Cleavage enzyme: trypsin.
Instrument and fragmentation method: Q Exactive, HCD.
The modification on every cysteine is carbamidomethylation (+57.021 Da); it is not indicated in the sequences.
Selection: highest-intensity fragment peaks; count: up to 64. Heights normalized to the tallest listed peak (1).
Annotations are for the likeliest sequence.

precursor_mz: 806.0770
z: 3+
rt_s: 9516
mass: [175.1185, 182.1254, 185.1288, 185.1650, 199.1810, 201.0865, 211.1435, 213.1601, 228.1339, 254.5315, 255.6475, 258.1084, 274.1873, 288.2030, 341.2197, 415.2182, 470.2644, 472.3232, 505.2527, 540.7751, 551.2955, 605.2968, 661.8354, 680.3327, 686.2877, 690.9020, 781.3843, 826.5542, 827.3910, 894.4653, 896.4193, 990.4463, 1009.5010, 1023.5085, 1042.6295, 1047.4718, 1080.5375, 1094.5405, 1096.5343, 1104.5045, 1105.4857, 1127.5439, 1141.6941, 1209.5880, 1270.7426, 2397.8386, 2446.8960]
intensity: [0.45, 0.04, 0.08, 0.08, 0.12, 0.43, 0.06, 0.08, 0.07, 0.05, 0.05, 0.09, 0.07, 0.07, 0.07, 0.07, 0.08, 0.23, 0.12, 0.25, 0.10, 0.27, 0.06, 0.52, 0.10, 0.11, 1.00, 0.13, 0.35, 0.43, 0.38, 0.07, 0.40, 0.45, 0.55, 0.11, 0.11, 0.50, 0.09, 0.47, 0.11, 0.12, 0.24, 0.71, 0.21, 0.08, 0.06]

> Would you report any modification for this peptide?
Negative.

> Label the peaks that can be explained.
175.1185: y1+, 185.1288: internal AL, 201.0865: internal AE, 211.1435: b2+, 274.1873: y2+, 415.2182: internal AELT, 551.2955: y4+, 680.3327: y5+, 781.3843: y6+, 894.4653: y7+, 896.4193: b8+, 1009.5010: b9+, 1023.5085: y8+, 1080.5375: b10+, 1094.5405: y9+, 1209.5880: b11+

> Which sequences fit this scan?
LPLPEDCALAELAELTENYVR, firm